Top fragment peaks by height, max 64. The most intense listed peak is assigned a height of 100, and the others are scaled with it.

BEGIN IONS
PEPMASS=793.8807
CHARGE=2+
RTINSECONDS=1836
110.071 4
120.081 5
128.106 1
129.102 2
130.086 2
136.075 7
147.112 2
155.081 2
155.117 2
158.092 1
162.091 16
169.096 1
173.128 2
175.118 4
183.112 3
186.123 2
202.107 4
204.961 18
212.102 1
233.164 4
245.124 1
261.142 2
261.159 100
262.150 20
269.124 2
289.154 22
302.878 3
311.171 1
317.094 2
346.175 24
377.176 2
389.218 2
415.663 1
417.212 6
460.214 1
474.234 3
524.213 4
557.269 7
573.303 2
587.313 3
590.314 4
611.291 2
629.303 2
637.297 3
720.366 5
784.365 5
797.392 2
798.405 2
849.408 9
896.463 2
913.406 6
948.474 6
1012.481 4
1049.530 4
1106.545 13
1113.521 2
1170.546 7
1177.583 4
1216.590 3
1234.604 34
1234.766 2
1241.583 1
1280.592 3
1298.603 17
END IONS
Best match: [+26.0157]-YVGAGTVEFIM[+15.9949]DSR, very likely, 85%
Modified residues: an acetaldehyde adduct on the N-terminus and oxidation on M11 | Calculated monoisotopic mass: 1585.7446 Da | Mass error: +1.4 ppm | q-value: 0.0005 | From protein: Methylcrotonoyl-CoA carboxylase subunit alpha, mitochondrial (Mccc1, Q99MR8) | Order not shown by the fragments: Y1-V2
What each peak is:
ion	m/z
imm F	120.081
imm Y	136.075
y1-NH3+	158.092
a1+	162.091
y1+	175.118
y2-NH3+	245.124
a2+	261.159
y2+	262.150
b2+	289.154
b3+	346.175
y3+	377.176
a4+	389.218
b4+	417.212
y4-CH4SO+	460.214
b5+	474.234
y4+	524.213
y9++	557.269
y5+	637.297
y6-CH4SO+	720.366
y6+	784.365
y7-CH4SO+	849.408
y7+	913.406
y8-CH4SO+	948.474
y8+	1012.481
y9-CH4SO+	1049.530
y10-CH4SO+	1106.545
y9+	1113.521
y10+	1170.546
y11-CH4SO+	1177.583
y12-CH4SO+	1234.604
y11+	1241.583
y12-H2O+	1280.592
y12+	1298.603

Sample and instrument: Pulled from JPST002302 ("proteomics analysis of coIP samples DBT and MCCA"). Biological source: Mus musculus. The sample was digested using trypsin. The measurements used Q Exactive as the mass spectrometer and HCD for fragmentation.